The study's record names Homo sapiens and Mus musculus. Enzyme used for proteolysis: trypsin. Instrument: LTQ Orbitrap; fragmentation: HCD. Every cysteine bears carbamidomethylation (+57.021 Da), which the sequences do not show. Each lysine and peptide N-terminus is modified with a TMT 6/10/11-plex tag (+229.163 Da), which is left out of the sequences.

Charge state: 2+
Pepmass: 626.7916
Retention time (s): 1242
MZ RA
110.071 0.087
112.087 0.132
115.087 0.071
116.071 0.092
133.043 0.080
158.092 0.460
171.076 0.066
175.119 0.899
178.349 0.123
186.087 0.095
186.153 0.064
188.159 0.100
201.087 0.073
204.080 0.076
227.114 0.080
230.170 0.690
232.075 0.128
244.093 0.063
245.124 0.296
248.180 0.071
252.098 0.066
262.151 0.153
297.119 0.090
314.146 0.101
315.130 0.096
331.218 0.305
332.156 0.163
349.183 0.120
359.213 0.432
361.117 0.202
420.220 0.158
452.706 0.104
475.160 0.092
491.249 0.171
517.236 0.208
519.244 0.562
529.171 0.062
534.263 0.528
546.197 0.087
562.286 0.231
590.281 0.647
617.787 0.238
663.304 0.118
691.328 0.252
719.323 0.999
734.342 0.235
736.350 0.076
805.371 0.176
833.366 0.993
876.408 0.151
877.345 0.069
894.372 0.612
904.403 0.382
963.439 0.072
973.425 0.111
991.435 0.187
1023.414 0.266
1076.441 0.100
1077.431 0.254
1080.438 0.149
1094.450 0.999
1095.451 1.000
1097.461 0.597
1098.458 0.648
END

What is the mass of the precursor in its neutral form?
Multiplying (m/z − 1.00728) by 2 gives a neutral mass of 1251.569 Da.

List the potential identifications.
{"ECAENASSR": "confident, 99%"}

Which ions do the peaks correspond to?
112.087: Imm-R-NH3, 133.043: Imm-C(cam), 158.092: y1-NH3, 175.119: y1, 186.087: internal NA, 201.087: internal AE, 204.080: internal CA-CO, 230.170: intact tag, 232.075: internal CA, 244.093: internal EN, 245.124: y2-NH3, 262.151: y2, 297.119: internal AEN-H2O, 315.130: internal AEN, 331.218: a1, 332.156: y6^2, 349.183: y3, 359.213: b1, 361.117: internal CAE, 420.220: y4, 475.160: internal CAEN, 491.249: a2, 517.236: y5-NH3, 519.244: b2, 534.263: y5, 562.286: a3, 590.281: b3, 617.787: precursor-H2O^2, 663.304: y6, 691.328: a4, 719.323: b4, 734.342: y7, 805.371: a5, 833.366: b5, 876.408: a6, 877.345: y8-NH3, 894.372: y8, 904.403: b6, 963.439: a7, 973.425: b7-H2O, 991.435: b7

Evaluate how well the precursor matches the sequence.
Against the calculated m/z of 626.7931, the error is -2.4 ppm.

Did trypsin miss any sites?
Missed cleavages: none.

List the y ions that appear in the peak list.
y1, y2, y3, y4, y5, y6, y7 and y8.

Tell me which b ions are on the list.
b1, b2, b3, b4, b5, b6 and b7.